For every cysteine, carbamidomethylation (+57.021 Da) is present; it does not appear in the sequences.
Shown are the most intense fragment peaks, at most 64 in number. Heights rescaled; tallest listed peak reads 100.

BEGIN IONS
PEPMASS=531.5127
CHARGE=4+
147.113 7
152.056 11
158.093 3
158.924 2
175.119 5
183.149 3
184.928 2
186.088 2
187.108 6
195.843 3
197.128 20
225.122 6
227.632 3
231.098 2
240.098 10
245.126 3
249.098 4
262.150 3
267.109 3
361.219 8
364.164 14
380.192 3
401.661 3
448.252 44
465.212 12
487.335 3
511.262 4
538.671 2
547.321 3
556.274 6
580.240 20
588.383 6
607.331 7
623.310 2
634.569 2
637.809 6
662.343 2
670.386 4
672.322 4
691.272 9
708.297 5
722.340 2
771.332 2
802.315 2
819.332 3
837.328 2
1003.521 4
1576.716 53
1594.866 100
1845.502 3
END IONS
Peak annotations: 175.119 (y1 +R) | 262.150 (y2 +S) | 361.219 (y3 +V) | 448.252 (y4 +S) | 547.321 (y5 +V) | 662.343 (y6 +D) | 511.262 (b5) | 1576.716 (b14) | 158.093 (y1-NH3) | 245.126 (y2-NH3) | 722.340 (b13-H2O++) | 580.240 (internal-PMTYS)
Sequence: RPAADNRPMTYSTDVSVSR, 0.90
Formula: C87H143N29O31S; Monoisotopic mass: 2122.0225 Da; Precursor error: -0.4 ppm; Explained intensity: 35%; Backbone bonds with an ion: 7 of 18; Precursor neutral mass: 2122.022 Da; Order not shown by the fragments: R1-D5, N6-T13

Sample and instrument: Biological source: Caenorhabditis elegans. Recorded for this sample: material: whole worm lysate, RNA bait pulldown; time: gravid adult; medium: NGM plates with E. coli HB101. Digestion protease: trypsin. Acquired on Q Exactive. These are deconvoluted peaks, so an ion of higher charge, the precursor included, can appear at its 1+ m/z.